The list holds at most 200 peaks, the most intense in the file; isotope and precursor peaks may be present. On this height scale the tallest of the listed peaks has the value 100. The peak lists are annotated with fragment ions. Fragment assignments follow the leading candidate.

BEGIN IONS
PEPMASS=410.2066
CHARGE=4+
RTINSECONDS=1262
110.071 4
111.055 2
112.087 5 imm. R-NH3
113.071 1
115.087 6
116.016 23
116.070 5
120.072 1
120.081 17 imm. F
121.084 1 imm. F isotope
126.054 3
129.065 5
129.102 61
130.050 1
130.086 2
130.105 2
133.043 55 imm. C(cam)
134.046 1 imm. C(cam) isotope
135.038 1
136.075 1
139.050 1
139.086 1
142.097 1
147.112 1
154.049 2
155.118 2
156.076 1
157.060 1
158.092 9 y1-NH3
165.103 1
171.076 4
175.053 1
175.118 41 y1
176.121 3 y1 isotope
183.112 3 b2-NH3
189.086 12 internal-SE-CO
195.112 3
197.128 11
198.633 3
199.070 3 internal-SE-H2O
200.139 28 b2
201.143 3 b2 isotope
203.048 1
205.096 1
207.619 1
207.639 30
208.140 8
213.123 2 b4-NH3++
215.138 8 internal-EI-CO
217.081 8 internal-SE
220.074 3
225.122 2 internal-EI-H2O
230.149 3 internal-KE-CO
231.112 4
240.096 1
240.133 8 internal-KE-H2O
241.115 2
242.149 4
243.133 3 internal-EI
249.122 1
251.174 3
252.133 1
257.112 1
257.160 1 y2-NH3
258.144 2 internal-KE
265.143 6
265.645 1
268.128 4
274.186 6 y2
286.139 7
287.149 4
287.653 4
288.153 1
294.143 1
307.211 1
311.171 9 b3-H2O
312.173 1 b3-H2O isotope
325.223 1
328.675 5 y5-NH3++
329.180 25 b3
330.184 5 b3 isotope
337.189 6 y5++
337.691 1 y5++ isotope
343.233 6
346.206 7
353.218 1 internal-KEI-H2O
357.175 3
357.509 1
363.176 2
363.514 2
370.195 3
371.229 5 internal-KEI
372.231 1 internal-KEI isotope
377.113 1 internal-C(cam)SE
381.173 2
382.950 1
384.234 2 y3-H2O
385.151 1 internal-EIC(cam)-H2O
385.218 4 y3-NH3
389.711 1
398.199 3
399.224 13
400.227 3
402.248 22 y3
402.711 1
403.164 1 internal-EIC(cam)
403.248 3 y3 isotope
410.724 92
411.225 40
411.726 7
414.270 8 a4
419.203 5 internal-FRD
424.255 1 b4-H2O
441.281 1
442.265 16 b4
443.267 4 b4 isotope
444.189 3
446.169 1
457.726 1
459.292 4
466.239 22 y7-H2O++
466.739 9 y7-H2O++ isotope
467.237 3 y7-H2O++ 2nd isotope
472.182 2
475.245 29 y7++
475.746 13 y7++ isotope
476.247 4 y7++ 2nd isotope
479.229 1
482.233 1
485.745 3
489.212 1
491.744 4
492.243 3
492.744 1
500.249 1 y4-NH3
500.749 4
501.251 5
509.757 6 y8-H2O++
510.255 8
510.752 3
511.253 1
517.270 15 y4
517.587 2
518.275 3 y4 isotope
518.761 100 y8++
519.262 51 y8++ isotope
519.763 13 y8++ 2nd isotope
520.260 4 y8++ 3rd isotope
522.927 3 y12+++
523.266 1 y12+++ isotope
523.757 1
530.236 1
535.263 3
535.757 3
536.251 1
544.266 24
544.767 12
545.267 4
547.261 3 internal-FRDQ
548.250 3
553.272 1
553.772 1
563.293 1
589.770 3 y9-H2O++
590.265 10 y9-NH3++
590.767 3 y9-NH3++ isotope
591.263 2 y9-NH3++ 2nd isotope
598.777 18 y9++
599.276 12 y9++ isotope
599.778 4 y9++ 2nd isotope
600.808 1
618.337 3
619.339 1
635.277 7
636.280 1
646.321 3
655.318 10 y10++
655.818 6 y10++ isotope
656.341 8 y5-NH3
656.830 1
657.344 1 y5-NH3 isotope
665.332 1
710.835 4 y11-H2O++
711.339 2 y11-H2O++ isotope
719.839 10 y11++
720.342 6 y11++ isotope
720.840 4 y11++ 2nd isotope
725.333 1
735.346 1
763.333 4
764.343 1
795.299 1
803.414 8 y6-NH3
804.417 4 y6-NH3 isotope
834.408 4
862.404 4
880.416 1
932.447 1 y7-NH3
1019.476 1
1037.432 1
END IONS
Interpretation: AKEIC(cam)SEFRDQVR
Match confidence: 99%
Other contenders: none
Theoretical neutral mass: 1636.7991 Da; Precursor error: -1.1 ppm; Explained intensity: 56%; Precursor neutral mass: 1636.797 Da

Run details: The sample under study is from Homo sapiens. Which fragmentation method? HCD.